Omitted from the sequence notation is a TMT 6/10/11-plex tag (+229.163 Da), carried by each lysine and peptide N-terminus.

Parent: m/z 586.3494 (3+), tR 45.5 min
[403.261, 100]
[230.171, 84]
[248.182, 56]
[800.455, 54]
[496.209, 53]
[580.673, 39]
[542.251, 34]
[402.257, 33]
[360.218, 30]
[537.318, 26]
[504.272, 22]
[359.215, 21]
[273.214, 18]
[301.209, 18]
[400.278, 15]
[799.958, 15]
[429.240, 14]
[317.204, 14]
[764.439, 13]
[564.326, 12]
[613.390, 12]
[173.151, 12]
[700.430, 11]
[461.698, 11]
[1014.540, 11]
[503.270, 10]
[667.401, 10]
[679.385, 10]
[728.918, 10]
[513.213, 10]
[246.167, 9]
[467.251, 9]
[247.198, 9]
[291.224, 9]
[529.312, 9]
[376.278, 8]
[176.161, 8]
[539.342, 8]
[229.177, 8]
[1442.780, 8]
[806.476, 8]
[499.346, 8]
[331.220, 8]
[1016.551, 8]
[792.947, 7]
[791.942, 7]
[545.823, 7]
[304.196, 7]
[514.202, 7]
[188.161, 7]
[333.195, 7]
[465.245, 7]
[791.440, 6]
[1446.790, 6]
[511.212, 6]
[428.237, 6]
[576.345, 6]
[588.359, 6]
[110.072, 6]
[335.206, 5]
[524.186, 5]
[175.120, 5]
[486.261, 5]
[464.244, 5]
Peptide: AVVNSPHRQYK [near certain]
Cleavages seen: 8 of 10; Observed mass: 1756.026 Da; Cleavage: one end was not made by the enzyme; Residues whose order the peaks leave open: P6-R8
Peak labels: immonium H at 110.072 | cleaved tag at 230.171 | a1 at 273.214 | b1 at 301.209 | y1 at 376.278 | b2 at 400.278 | b3 at 499.346 | y6++ at 529.312 | y2 at 539.342 | b8++ at 545.823 | p-NH3+++ at 580.673 | b4 at 613.390 | y3 at 667.401 | y9++ at 679.385 | y10++ at 728.918 | y4-NH3 at 806.476

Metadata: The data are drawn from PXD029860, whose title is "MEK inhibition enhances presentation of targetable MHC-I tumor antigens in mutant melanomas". In terms of species, the sample is from Homo sapiens. Conditions of this sample: strain: SK-MEL-28; material: melanoma cells. Protease used: trypsin. The spectra come from Orbitrap Exploris 480, and fragmentation was by HCD.